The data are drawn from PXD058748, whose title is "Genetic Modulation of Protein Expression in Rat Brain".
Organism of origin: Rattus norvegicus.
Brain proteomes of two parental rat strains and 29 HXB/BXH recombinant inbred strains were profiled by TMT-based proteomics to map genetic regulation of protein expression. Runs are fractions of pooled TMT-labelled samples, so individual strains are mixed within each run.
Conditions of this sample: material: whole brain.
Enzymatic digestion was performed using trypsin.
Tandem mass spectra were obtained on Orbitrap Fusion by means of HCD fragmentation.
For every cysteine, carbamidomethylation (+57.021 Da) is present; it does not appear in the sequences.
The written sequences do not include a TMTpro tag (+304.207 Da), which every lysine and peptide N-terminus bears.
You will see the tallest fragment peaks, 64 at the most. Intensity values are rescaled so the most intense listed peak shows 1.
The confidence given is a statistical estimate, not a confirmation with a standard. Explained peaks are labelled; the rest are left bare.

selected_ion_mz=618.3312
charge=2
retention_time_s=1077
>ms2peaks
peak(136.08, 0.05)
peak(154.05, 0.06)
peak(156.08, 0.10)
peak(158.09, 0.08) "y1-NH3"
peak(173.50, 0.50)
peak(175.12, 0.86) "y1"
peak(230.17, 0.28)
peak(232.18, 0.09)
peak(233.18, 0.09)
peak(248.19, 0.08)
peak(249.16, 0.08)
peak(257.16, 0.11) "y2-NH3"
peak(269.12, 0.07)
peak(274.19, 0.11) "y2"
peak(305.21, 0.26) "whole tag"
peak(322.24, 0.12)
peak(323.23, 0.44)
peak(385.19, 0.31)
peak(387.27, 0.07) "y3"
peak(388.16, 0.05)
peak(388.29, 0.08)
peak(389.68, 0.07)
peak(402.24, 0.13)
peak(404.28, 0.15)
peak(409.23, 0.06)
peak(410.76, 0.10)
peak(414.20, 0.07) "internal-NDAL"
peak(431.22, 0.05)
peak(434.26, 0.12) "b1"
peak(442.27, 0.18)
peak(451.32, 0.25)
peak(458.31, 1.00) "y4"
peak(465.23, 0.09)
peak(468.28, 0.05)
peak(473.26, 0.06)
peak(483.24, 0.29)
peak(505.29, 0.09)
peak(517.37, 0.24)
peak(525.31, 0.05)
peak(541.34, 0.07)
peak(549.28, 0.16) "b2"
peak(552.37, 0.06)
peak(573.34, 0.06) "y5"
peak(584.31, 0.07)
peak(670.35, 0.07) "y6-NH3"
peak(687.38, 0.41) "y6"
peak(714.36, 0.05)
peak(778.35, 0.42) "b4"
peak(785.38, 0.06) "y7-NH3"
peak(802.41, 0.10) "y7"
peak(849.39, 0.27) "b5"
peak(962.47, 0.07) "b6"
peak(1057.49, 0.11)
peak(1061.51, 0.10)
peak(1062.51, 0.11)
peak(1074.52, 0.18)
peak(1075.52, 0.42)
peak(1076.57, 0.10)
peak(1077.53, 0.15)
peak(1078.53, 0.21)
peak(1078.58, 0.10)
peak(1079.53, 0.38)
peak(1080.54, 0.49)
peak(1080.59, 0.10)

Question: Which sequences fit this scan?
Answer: EDNDALVR
Estimated confidence: 99%
Not ruled out: none close

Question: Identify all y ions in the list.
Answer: y1, y2, y3, y4, y5, y6 and y7.

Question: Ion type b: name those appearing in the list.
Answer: b1, b2, b4, b5 and b6.